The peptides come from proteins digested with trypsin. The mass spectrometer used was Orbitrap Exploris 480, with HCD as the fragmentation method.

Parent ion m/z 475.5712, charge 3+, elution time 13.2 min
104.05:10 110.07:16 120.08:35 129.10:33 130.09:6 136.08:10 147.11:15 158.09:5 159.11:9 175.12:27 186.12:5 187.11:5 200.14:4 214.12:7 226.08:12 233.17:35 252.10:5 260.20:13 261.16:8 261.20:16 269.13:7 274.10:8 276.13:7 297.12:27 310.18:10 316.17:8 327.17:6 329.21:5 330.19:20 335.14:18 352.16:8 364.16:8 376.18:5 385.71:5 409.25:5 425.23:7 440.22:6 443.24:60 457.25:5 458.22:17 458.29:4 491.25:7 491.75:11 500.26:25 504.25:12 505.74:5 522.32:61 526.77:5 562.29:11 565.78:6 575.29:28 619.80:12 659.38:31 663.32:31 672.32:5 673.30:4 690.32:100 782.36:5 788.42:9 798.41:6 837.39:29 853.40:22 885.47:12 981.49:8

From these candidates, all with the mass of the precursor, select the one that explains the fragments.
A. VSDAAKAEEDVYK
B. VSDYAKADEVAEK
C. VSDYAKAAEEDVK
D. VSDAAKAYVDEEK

Candidate A: VSDAAKAEEDVYK.

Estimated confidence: 99%
Peaks accounted for: 147.11 = y1; 310.18 = y2; 409.25 = y3; 782.36 = y6; 853.40 = y7; 981.49 = y8; 491.25 = y8²⁺; 526.77 = y9²⁺; 562.29 = y10²⁺; 619.80 = y11²⁺; 663.32 = y12²⁺; 187.11 = b2; 129.10 = y1-H2O; 130.09 = y1-NH3; 159.11 = a2; 136.08 = immonium Y